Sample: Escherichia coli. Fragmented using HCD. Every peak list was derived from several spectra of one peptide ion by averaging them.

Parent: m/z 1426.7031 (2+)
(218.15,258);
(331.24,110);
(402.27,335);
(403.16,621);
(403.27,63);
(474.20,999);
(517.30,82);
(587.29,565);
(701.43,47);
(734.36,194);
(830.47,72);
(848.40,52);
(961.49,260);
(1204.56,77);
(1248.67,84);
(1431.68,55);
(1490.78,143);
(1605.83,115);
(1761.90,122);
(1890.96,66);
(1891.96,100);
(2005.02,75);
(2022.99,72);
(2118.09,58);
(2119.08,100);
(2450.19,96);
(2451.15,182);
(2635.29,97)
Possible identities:
- Q[Gln->pyro-Glu]YQALFN[Deamidated]LEGVDLEFRDEALDAIAK, probability 99%
Modifications: cyclisation to pyroglutamate on Q1 and deamidation on N7
Elemental formula: C129H194N30O43
Calculated monoisotopic mass: 2851.3916 Da
From protein: ATP-dependent Clp protease ATP-binding subunit ClpX (clpX, P0A6H1)
Residues: 336-360
Stretches of unproven order: Q1-Q3, N7-L8, G10-V11, L13-E14, F15-D17, A19-L20, A24-K25
Fragment ions: y2 = 218.15, y3 = 331.24, y4 = 402.27, b3 = 403.16, y4 isotope = 403.27, b4 = 474.20, y5 = 517.30, b5 = 587.29, y7 = 701.43, b6 = 734.36, y8 = 830.47, y11 = 1248.67, y13 = 1490.78, y14 = 1605.83, y16 = 1761.90, y17 = 1890.96, y17 isotope = 1891.96, b17 = 2022.99, y19 = 2119.08, b21 = 2451.15, b23 = 2635.29